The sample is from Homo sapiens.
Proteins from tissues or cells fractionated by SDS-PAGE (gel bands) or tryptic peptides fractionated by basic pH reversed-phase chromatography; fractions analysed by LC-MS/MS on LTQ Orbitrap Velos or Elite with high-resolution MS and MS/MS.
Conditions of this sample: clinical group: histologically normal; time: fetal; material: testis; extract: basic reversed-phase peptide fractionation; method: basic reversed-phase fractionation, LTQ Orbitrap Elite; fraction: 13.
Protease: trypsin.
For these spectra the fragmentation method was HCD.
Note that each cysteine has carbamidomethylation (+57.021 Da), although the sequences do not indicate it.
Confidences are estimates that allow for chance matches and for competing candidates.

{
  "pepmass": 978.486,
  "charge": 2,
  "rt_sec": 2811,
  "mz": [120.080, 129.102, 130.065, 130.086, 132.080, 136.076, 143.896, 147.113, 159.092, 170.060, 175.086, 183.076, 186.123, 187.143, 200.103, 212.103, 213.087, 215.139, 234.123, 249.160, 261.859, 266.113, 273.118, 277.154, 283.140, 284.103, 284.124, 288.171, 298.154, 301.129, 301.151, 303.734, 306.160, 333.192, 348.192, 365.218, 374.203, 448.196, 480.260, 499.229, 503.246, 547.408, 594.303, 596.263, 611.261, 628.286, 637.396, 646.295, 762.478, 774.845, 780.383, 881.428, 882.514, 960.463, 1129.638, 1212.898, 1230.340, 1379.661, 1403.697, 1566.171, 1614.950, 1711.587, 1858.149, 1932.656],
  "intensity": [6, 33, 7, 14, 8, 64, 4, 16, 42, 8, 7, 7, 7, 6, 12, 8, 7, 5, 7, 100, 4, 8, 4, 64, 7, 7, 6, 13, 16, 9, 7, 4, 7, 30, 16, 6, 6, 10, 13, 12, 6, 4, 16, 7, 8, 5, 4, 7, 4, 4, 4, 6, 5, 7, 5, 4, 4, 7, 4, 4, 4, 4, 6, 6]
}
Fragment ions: {"147.113": "y(1)+", "333.192": "y(2)+", "480.260": "y(3)+", "594.303": "y(4)+", "780.383": "y(5)+", "881.428": "y(6)+", "1379.661": "y(11)+", "277.154": "b(2)+", "348.192": "b(3)+", "129.102": "y(1)-H2O+", "130.086": "y(1)-NH3+", "249.160": "a(2)+", "186.123": "internal GK", "200.103": "internal AQ", "283.140": "internal AQT-H2O", "301.129": "internal WN", "301.151": "internal AQT", "374.203": "internal TSGK", "448.196": "internal WNF", "499.229": "internal PTWN", "646.295": "internal PTWNF", "120.080": "F immonium", "136.076": "Y immonium", "159.092": "W immonium"}
Leading candidate: YLAQTSGKEPTWNFWK 0.99
Modifications: none
Chemical formula: C93H130N22O25
Calculated mass: 1954.9577 Da
Share of listed intensity explained: 67%
Protein: Glutathione peroxidase 7 (GPX7, Q96SL4)
Location: 131-146
Protein's organism: Homo sapiens
Measured neutral mass: 1954.957 Da
Order not fixed by the main ion series: Y1-L2, Q4-T5, S6-P10